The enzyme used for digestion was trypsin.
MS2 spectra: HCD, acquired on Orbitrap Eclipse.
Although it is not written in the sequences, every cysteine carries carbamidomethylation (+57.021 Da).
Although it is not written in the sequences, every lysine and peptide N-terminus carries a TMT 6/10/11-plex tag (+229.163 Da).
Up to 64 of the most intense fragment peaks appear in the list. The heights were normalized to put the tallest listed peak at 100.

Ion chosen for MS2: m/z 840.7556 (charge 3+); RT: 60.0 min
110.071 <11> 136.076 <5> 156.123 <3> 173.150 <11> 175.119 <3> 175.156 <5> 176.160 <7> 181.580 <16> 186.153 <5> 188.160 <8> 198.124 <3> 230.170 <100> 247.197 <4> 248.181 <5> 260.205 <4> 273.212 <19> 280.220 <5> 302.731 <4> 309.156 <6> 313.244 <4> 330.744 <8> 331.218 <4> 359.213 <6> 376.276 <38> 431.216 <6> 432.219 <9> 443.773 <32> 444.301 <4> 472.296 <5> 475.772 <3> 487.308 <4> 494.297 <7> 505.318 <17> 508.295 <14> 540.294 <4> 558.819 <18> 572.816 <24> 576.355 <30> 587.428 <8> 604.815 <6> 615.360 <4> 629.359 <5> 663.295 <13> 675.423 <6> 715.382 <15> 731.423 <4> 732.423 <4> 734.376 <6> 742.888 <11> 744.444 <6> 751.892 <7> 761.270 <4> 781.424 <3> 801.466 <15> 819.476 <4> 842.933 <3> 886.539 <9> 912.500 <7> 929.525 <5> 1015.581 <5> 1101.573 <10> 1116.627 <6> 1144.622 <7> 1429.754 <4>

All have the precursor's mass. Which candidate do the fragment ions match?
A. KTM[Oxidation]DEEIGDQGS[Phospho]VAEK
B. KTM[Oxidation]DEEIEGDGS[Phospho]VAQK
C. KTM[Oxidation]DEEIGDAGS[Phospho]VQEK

Pick A, KTM[Oxidation]DEEIGDQGS[Phospho]VAEK. The b and y ions that match come to 8 for A, 5 for B and 6 for C.

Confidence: 0.99
Fragment ions: whole tag = 230.170; y1+ = 376.276; y3+ = 576.355; y2+ = 505.318; y6-H3PO4+ = 801.466; y9-H3PO4+ = 1101.573; b4-CH4SO+ = 886.539; b1+ = 587.428; b6-CH4SO+ = 1144.622; b6++ = 604.815; y5-H3PO4+ = 744.444; y4+ = 675.423; y7-H3PO4+ = 929.525; b5-CH4SO+ = 1015.581; y2-H2O+ = 487.308; b9-CH4SO+ = 1429.754; b5++ = 540.294; b4++ = 475.772